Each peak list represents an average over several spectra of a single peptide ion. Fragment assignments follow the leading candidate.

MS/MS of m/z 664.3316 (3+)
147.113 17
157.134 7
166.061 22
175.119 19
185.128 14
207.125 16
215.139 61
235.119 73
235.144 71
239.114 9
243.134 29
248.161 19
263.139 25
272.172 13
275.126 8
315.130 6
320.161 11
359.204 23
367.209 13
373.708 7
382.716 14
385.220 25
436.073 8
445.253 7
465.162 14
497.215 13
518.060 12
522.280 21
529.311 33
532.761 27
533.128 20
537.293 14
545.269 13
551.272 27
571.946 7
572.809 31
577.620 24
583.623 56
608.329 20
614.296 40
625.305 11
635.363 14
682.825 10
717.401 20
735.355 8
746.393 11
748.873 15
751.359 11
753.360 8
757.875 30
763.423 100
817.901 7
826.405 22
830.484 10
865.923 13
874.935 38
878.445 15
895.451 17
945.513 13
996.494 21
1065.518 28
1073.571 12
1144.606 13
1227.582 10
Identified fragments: y1 = 147.113 | a2 = 215.139 | b2 = 243.134 | y2 = 248.161 | y3-H2O = 367.209 | y3 = 385.220 | PHFD internal = 497.215 | y4 = 522.280 | y13(3+) = 551.272 | y14(3+) = 583.623 | b10(2+) = 614.296 | PHFDK internal = 625.305 | y5 = 635.363 | b12(2+) = 735.355 | y6-H2O = 746.393 | y12-H2O(2+) = 748.873 | PHFDKQ internal = 753.360 | y12(2+) = 757.875 | y13(2+) = 826.405 | y14-H2O(2+) = 865.923 | y14(2+) = 874.935 | y7 = 895.451 | y8 = 996.494 | b10 = 1227.582
Match: LEPHFDKQTMEIHHTK
Assignment confidence: 0.99
PTMs: none
Elemental formula: C88H135N25O26S
Calculated monoisotopic mass: 1989.9731 Da
Backbone bonds with an ion: 11 of 15
Residues whose order the peaks leave open: L1-E2, F5-Q8

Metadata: The sample originates from Escherichia coli. Fragmented using HCD.